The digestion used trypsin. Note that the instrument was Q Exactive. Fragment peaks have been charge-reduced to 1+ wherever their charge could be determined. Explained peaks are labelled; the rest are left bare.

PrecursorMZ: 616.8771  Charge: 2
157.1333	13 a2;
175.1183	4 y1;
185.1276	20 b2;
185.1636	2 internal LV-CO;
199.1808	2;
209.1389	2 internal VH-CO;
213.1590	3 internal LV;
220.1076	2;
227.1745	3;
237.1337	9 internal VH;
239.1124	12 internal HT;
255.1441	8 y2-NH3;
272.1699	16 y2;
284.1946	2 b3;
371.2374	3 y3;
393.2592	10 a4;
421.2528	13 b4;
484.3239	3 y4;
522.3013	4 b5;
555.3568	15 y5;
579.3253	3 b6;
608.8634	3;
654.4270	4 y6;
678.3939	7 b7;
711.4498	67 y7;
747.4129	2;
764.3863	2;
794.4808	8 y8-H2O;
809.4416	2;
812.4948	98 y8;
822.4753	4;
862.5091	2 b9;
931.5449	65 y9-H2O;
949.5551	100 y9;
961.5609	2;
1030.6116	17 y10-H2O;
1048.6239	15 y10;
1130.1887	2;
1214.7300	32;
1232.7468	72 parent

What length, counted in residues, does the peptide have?
Residues: 12.

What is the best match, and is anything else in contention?
ALVHTGVALVPR
Confidence: 0.99

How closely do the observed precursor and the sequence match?
Compared with the calculated m/z (616.8773), the error amounts to -0.4 ppm.

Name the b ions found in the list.
b2, b3, b4, b5, b6, b7 and b9.

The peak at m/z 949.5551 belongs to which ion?
For m/z 949.5551, the assignment is y9: the last 9 residues (HTGVALVPR), charge 1+.